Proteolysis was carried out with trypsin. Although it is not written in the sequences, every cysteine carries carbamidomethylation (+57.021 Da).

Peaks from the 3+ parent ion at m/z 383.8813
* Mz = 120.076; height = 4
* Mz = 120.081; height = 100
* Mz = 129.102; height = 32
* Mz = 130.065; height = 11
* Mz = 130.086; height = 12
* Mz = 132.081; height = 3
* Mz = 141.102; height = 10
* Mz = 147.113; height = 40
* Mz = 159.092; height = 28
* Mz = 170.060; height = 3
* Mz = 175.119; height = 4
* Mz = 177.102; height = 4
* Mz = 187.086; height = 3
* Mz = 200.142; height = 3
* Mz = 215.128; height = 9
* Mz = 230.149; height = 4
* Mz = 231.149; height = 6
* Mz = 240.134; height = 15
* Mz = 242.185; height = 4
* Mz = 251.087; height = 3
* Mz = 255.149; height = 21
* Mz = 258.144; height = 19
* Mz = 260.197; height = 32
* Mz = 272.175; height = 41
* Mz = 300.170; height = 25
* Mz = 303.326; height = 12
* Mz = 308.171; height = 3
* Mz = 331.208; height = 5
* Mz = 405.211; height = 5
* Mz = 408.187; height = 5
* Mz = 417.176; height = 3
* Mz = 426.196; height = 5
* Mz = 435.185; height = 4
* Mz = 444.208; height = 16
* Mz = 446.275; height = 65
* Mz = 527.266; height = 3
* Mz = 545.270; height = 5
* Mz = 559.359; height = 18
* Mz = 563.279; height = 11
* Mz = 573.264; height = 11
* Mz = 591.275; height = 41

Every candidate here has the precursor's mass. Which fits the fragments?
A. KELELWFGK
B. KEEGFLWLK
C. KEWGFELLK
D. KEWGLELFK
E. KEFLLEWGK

Option B. Per candidate, the matched b and y ions number 2 for A, 7 for B, 3 for C, 2 for D and 3 for E.

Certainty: 99%
Ions assigned: immonium F (120.081) | y1-H2O (129.102) | y1-NH3 (130.086) | y1 (147.113) | immonium W (159.092) | y3-NH3++ (215.128) | a2 (230.149) | b2-H2O (240.134) | y2-H2O (242.185) | b2 (258.144) | y2 (260.197) | int. LW-CO (272.175) | int. LW (300.170) | b4-H2O (426.196) | b4 (444.208) | y3 (446.275) | y4 (559.359) | a5 (563.279) | b5-H2O (573.264) | b5 (591.275)